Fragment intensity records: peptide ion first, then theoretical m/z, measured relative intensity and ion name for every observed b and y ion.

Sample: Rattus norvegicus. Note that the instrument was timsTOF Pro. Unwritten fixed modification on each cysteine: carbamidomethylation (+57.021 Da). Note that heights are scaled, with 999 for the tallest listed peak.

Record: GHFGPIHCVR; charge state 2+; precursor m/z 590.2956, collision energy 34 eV
195.09(213) (b(2))
342.16(351) (b(3))
399.18(377) (b(4))
434.22(186) (y(3))
571.28(342) (y(4))
609.31(151) (b(6))
684.36(44) (y(5))
746.37(311) (b(7))
781.41(999) (y(6))
838.44(755) (y(7))
985.50(808) (y(8))
1005.47(266) (b(9))

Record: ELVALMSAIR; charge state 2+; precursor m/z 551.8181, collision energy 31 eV
243.13(248) (b(2))
342.20(359) (b(3))
359.24(313) (y(3))
413.24(153) (b(4))
446.27(185) (y(4))
526.32(202) (b(5))
577.31(999) (y(5))
657.36(95) (b(6))
690.40(621) (y(6))
761.43(983) (y(7))
860.50(482) (y(8))

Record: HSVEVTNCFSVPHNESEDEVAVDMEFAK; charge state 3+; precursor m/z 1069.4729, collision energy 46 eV
453.21(670) (b(4))
625.30(898) (y(5))
653.33(784) (b(6))
740.33(114) (y(6))
927.40(240) (b(8))
973.93(835) (y(17)²⁺)
1099.46(999) (b(19)²⁺)
1148.99(999) (b(20)²⁺)
1184.51(923) (b(21)²⁺)
1260.57(809) (b(11))
1377.60(303) (y(24)²⁺)

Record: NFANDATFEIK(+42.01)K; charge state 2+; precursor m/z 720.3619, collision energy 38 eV
262.12(269) (b(2))
333.16(604) (b(3))
430.30(562) (y(3))
447.20(344) (b(4))
559.34(386) (y(4))
562.23(999) (b(5))
706.41(378) (y(5))
734.31(403) (b(7))
807.46(428) (y(6))
878.50(814) (y(7))
993.53(344) (y(8))
1010.42(92) (b(9))
1107.57(420) (y(9))
1123.51(327) (b(10))
1178.61(403) (y(10))

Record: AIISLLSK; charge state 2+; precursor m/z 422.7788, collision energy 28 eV
234.14(668) (y(2))
460.31(407) (y(4))
547.34(999) (y(5))
660.43(585) (y(6))
773.51(242) (y(7))

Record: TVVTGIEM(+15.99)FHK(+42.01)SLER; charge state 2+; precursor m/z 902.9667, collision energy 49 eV
300.19(524) (b(3))
304.16(724) (y(2))
401.24(308) (b(4))
417.25(682) (y(3))
458.26(483) (b(5))
504.28(541) (y(4))
571.34(533) (b(6))
674.38(924) (y(5))
700.39(999) (b(7))
811.44(425) (y(6))
847.42(366) (b(8))
958.51(250) (y(7))
994.49(366) (b(9))
1105.55(183) (y(8))
1234.59(333) (y(9))
1301.66(433) (b(11))
1347.67(75) (y(10))
1404.69(666) (y(11))
1505.74(366) (y(12))
1604.81(466) (y(13))

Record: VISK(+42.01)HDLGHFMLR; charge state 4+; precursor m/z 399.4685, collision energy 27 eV
288.20(221) (y(2))
352.19(245) (y(5)²⁺)
380.70(391) (y(6)²⁺)
419.24(280) (y(3))
494.76(335) (y(8)²⁺)
563.28(563) (y(9)²⁺)
566.31(999) (y(4))
648.34(142) (y(10)²⁺)
654.33(225) (b(11)²⁺)
691.85(280) (y(11)²⁺)
703.37(370) (y(5))
760.39(297) (y(6))
873.48(200) (y(7))
988.50(501) (y(8))
1125.56(214) (y(9))

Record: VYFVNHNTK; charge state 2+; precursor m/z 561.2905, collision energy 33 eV
410.21(510) (b(3))
613.31(999) (y(5))
623.32(608) (b(5))
712.37(300) (y(6))
760.38(482) (b(6))
859.44(307) (y(7))
1022.51(230) (y(8))

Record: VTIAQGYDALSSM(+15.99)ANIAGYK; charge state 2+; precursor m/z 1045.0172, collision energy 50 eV
201.12(242) (b(2))
310.18(352) (y(2))
314.21(340) (b(3))
367.20(729) (y(3))
385.24(824) (b(4))
513.30(540) (b(5))
570.32(498) (b(6))
733.39(430) (b(7))
736.40(208) (y(7))
848.41(363) (b(8))
883.43(751) (y(8))
919.45(591) (b(9))
970.47(506) (y(9))
1032.54(481) (b(10))
1057.50(999) (y(10))
1119.57(138) (b(11))
1170.58(597) (y(11))
1206.60(214) (b(12))
1241.62(256) (y(12))
1356.65(523) (y(13))
1519.71(39) (y(14))
1576.73(419) (y(15))
1704.79(290) (y(16))

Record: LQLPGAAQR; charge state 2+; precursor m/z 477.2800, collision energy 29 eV
242.15(541) (b(2))
355.23(145) (b(3))
374.21(214) (y(3))
502.27(501) (y(5))
580.35(196) (b(6))
599.33(999) (y(6))
712.41(654) (y(7))
840.47(134) (y(8))